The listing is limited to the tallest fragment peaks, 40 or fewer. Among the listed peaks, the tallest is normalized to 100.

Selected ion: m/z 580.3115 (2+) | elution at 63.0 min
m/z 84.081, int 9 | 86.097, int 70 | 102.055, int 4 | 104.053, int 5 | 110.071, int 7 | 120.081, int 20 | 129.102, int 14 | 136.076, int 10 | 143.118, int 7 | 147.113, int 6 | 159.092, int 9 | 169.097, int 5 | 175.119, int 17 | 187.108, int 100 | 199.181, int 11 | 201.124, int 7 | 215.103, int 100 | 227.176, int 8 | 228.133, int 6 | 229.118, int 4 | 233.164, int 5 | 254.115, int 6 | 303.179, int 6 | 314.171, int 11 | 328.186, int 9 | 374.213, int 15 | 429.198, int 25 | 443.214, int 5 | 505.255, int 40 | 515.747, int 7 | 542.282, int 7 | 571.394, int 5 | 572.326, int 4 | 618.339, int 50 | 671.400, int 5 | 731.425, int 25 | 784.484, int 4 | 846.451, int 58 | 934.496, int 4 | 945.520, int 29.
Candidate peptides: {"DVVDIIMAQR": "confident"}
Mods: none; Calculated monoisotopic mass: 1158.6067 Da; Precursor mass error: +1.5 ppm; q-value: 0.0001; Organism: Psylliodes chrysocephalus; Measured neutral mass: 1158.608 Da; Residues the ladder does not order: D1-V2
Annotation:
  215.103 b2
  187.108 a2
  86.097 imm L/I
  846.451 y7
  618.339 y5
  505.255 y4
  945.520 y8
  429.198 b4
  731.425 y6
  175.119 y1
  374.213 y3
  314.171 b3
  199.181 internal II-CO
  328.186 internal VDI
  227.176 internal II
  201.124 internal DI-CO
  542.282 b5
  303.179 y2
  104.053 imm M
  229.118 internal DI

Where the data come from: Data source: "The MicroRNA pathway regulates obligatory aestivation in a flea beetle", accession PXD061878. Source species: Psylliodes chrysocephalus. Experimental condition: material: whole body, adult females (pool of 4). The enzyme used for digestion was trypsin. Run on Q Exactive, fragmented with HCD.